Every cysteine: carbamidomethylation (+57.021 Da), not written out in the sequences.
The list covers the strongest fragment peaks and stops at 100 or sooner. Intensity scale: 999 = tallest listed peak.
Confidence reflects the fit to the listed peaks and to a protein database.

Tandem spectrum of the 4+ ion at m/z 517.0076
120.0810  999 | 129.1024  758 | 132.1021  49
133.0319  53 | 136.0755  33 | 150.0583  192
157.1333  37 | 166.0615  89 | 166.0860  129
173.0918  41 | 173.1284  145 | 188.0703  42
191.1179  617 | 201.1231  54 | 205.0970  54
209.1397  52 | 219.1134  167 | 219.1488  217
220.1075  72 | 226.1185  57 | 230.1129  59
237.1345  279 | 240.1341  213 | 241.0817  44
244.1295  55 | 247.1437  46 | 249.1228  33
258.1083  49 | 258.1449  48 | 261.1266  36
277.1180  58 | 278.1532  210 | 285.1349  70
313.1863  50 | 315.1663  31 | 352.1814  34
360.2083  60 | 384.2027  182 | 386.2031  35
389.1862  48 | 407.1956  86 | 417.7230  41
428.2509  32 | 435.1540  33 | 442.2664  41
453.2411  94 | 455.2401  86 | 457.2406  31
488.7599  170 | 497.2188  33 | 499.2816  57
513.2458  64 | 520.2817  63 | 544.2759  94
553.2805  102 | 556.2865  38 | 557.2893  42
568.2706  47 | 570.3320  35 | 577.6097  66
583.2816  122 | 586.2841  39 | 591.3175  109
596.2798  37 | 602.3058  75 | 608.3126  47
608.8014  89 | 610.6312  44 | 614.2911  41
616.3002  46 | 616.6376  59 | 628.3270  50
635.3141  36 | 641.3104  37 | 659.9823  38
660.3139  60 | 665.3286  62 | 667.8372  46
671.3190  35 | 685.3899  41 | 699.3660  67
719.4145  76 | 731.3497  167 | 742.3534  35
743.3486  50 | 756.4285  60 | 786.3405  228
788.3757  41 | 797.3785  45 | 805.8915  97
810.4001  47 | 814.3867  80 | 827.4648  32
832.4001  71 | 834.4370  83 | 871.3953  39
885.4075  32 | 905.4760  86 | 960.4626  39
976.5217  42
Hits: {"AFVHFETQEAADKAIEKM": "firm"}
Molecular formula: C92H141N23O29S | Cleavages seen: 17 of 17 | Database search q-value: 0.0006 | Specificity: one end was not made by the enzyme | Order not fixed by the main ion series: none
Labelled peaks:
120.0810 → Imm-F
191.1179 → a2
237.1345 → int VH
219.1488 → int FV-28
240.1341 → int EK-18
278.1532 → y2
150.0583 → y1
384.2027 → int FVH
488.7599 → y9^2+
219.1134 → b2
731.3497 → b6
583.2816 → y15^3+
591.3175 → y5
553.2805 → y10^2+
805.8915 → y14^2+
453.2411 → y8^2+
544.2759 → y10-18^2+
608.8014 → y11-17^2+
407.1956 → y3
905.4760 → y8
455.2401 → b4
834.4370 → y7
814.3867 → b7-18
719.4145 → y6
602.3058 → b5
832.4001 → b7
285.1349 → int HF
513.2458 → int VHFE
520.2817 → y4
665.3286 → y17^3+
360.2083 → y6^2+
230.1129 → int TQ
277.1180 → int FE
244.1295 → int DK
209.1397 → int VH-28
258.1083 → int QE
389.1862 → y3-18
258.1449 → int EK
608.3126 → y11-18^2+
667.8372 → y12^2+
247.1437 → int FV
797.3785 → y14-17^2+
976.5217 → y9
417.7230 → y7^2+
442.2664 → int KAIE
960.4626 → b8
261.1266 → y2-17
386.2031 → int AADK
249.1228 → int FE-28
428.2509 → int DKAI
315.1663 → int ADK

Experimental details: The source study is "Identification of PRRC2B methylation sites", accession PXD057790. This sample is of Homo sapiens origin. Recorded for this sample: strain: HEK 293T; extract: chymotrypsin digest. Enzyme: chymotrypsin. MS instrument: Q Exactive | fragmentation: HCD.